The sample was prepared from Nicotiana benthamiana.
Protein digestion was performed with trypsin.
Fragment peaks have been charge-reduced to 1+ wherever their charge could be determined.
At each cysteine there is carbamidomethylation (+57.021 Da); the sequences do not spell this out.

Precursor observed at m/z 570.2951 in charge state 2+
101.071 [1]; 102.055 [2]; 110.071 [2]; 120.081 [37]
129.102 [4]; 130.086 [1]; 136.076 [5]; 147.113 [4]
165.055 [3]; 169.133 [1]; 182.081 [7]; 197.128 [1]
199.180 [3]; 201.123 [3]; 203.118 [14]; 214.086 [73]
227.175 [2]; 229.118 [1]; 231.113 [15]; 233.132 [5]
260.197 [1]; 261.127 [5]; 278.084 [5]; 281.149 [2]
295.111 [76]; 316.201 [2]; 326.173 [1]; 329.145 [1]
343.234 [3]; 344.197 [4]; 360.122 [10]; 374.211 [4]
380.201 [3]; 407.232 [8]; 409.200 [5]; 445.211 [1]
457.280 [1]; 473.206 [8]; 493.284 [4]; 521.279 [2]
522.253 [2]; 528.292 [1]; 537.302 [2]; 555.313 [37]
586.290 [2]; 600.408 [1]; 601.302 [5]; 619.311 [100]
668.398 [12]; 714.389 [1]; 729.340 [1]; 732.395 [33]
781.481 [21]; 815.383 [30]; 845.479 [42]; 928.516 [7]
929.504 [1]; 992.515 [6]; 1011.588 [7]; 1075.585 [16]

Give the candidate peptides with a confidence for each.
FM[Oxidation]IIPDM[Oxidation]LK
Confidence: almost certain
Other contenders: none

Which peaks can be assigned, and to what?
147.113 -> y1 +K | 260.197 -> y2 +L | 407.232 -> y3 +M[Oxidation] | 522.253 -> y4 +D | 619.311 -> y5 +P | 732.395 -> y6 +I | 845.479 -> y7 +I | 992.515 -> y8 +M[Oxidation] | 295.111 -> b2 +FM[Oxidation] | 521.279 -> b4 +II | 129.102 -> y1-H2O | 130.086 -> y1-NH3 | 343.234 -> y3-CH4SO | 555.313 -> y5-CH4SO | 601.302 -> y5-H2O | 668.398 -> y6-CH4SO | 714.389 -> y6-H2O | 781.481 -> y7-CH4SO | 928.516 -> y8-CH4SO | 231.113 -> b2-CH4SO | 344.197 -> b3-CH4SO | 457.280 -> b4-CH4SO | 380.201 -> a3 | 493.284 -> a4 | 199.180 -> internal II-CO | 227.175 -> internal II | 233.132 -> internal M[Oxidation]I-CO | 261.127 -> internal M[Oxidation]I | 326.173 -> internal IPD | 360.122 -> internal PDM[Oxidation] | 374.211 -> internal M[Oxidation]II | 473.206 -> internal IPDM[Oxidation] | 120.081 -> Imm-F

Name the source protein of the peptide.
Small nuclear ribonucleoprotein Sm D3 (LOC104215804, A0A1U7VCC2, Nicotiana sylvestris), residues 72 to 80 (not unique: other genes encoding it, 3).

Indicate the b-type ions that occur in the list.
b2 and b4.